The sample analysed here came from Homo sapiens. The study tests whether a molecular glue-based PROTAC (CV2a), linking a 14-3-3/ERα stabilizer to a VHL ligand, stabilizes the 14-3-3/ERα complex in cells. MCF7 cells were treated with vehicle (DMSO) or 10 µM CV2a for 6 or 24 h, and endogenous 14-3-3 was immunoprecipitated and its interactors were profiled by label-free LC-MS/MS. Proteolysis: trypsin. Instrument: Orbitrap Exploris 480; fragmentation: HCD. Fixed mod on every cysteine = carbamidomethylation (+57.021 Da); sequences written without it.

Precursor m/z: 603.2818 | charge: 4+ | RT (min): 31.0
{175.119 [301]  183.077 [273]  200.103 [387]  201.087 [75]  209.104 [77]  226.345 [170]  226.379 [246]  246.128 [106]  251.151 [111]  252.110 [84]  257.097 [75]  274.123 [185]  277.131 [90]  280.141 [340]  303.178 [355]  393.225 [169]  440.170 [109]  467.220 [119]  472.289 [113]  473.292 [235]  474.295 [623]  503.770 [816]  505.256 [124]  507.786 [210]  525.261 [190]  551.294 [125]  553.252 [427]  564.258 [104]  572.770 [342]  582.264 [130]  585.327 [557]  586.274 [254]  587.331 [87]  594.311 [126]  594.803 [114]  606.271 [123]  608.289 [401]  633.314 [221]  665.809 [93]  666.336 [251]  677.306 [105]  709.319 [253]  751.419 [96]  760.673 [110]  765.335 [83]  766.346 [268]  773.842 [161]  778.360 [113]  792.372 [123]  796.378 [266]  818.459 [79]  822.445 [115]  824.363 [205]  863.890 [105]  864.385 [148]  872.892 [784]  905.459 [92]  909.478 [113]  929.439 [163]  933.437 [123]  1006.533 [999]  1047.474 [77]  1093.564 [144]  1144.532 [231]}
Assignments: y1 at 175.119, internal AH at 209.104, a2 at 246.128, internal HL at 251.151, internal NH at 252.110, b2 at 274.123, b5(2+) at 277.131, internal AAH at 280.141, internal AAHL at 393.225, internal CAAH at 440.170, y7(2+) at 467.220, y4 at 505.256, a5 at 525.261, b5 at 553.252, y9-NH3(2+) at 564.258, y9(2+) at 572.770, y15(3+) at 582.264, y10(2+) at 608.289, y5 at 633.314, y11(2+) at 665.809, b6 at 666.336, y12(2+) at 709.319, y20(3+) at 766.346, y13(2+) at 773.842, y6 at 796.378, y14(2+) at 824.363, y15-H2O(2+) at 863.890, y15-NH3(2+) at 864.385, y15(2+) at 872.892, y16(2+) at 929.439, y7 at 933.437, y8 at 1047.474, y9 at 1144.532
Peptide: LCAAHLPTESDAPNHYQAVCR, 0.99
PTMs: only the fixed ones
Elemental formula: C101H156N32O33S2
Source protein: Protein spire homolog 1 (SPIRE1, Q08AE8)
Location: 202-222
Measured neutral mass: 2409.098 Da
Probable second peptide in the scan: AQPSASLGVGYR (2+), giving b2 at 200.103, y5 at 551.294, y8 at 822.445, y9 at 909.478, y10 at 1006.533